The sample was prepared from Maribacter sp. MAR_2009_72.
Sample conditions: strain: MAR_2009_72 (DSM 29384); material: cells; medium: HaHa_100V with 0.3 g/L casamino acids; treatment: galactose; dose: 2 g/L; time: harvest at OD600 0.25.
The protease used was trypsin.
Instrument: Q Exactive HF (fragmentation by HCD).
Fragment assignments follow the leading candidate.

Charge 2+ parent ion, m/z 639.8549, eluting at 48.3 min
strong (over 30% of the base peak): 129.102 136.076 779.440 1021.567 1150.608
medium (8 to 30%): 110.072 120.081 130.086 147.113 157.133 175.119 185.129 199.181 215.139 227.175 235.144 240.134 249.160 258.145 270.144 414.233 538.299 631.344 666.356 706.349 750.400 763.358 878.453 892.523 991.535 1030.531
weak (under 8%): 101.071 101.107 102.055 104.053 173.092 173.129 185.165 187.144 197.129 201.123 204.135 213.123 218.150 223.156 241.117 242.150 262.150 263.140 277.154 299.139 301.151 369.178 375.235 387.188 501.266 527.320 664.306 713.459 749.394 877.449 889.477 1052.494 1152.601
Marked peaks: 175.119 -> y_1 +R, 262.150 -> y_2 +S, 375.235 -> y_3 +L, 538.299 -> y_4 +Y, 666.356 -> y_5 +Q, 779.440 -> y_6 +L, 892.523 -> y_7 +L, 1021.567 -> y_8 +E, 1150.608 -> y_9 +E, 258.145 -> b_2 +KE, 387.188 -> b_3 +E, 240.134 -> b_2-H2O, 241.117 -> b_2-NH3, 369.178 -> b_3-H2O, 101.107 -> a_1, 631.344 -> p-NH3++, 101.071 -> imm Q, 102.055 -> imm E, 136.076 -> imm Y
Best match: KEELLQYLSR (prob. 99%)
Modifications: none | Calculated monoisotopic mass: 1277.6980 Da | Cleavages seen: 9 of 9 | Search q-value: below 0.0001